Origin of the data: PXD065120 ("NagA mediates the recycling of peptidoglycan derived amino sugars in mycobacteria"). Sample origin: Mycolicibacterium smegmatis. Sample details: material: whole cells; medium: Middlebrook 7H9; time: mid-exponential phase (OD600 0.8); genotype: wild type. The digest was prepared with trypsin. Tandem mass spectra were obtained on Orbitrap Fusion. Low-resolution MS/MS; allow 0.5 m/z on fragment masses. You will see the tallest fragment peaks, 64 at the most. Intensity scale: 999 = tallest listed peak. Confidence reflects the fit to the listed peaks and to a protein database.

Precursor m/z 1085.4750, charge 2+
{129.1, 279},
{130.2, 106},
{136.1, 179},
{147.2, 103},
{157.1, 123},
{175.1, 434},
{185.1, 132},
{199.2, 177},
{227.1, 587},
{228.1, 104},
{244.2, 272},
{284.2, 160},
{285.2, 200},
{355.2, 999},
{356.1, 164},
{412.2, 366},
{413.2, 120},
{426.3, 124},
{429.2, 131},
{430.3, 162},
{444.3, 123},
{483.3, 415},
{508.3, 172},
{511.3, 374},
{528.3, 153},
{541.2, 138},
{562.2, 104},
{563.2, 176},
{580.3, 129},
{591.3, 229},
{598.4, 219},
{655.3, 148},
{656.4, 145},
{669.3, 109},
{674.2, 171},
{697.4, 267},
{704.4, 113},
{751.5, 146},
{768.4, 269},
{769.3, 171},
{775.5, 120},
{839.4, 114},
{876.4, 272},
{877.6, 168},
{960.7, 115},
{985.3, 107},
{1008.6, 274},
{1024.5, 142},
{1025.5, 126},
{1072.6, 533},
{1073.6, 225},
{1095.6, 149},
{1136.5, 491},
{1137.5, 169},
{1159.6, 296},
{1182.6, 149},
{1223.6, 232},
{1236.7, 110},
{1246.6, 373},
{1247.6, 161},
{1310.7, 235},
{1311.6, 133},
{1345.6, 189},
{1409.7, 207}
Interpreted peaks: {"y1": 175.1, "y4": 508.3, "y5": 655.3, "y6": 768.4, "y7": 839.4, "y10": 1136.5, "y11": 1223.6, "y12": 1310.7, "b3": 284.2, "b4": 413.2, "b5": 541.2, "b6": 598.4, "b7": 697.4, "y1-18": 157.1, "b6-18": 580.3, "a7": 669.3, "imm. Y": 136.1, "y6 13C": 769.3, "y10 13C": 1137.5, "y12 13C": 1311.6}
Sequence: DAPEQGVYSSPAEAIM[Oxidation]AM[Oxidation]DR
Estimated confidence: 99%
Mods: oxidation on M16 and oxidation on M18
Monoisotopic mass: 2168.9354 Da
Intensity explained: 29%
Bonds covered: 13 of 19
Source protein: DNA-directed RNA polymerase subunit beta' (rpoC, A0QS66)
Species: Mycolicibacterium smegmatis